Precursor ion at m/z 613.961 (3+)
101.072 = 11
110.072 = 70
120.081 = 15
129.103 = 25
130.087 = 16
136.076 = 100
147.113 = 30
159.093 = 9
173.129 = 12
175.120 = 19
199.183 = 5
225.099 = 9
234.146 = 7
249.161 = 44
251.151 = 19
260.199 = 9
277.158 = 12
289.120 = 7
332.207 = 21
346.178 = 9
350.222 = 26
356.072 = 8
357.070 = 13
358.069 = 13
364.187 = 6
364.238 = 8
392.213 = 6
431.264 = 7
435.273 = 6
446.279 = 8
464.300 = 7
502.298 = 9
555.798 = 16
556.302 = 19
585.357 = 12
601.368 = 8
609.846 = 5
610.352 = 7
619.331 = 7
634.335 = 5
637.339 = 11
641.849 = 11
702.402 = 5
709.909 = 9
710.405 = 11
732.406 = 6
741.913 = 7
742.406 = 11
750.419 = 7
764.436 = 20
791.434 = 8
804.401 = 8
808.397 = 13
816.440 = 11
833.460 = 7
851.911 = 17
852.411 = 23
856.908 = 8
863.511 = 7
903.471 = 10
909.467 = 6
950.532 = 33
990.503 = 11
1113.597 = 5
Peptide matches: {"HSGFGEN[Deamidated]YRPQMFIR": 0.70}
Peak annotations:
mz,ion
101.072,Q immonium
110.072,H immonium
120.081,F immonium
136.076,Y immonium
175.120,y1
225.099,b2
435.273,y3
555.798,y8++
556.302,y8++ isotope
791.434,y6
808.397,y13++
851.911,y14++
852.411,y14++ isotope

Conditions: Organism(s): Saccharomyces cerevisiae. The sample: material: mitochondria; genotype: wild type; method: Orbitrap Exploris 480, DDA positive mode. Proteins were digested with trypsin. Fragmentation | HCD.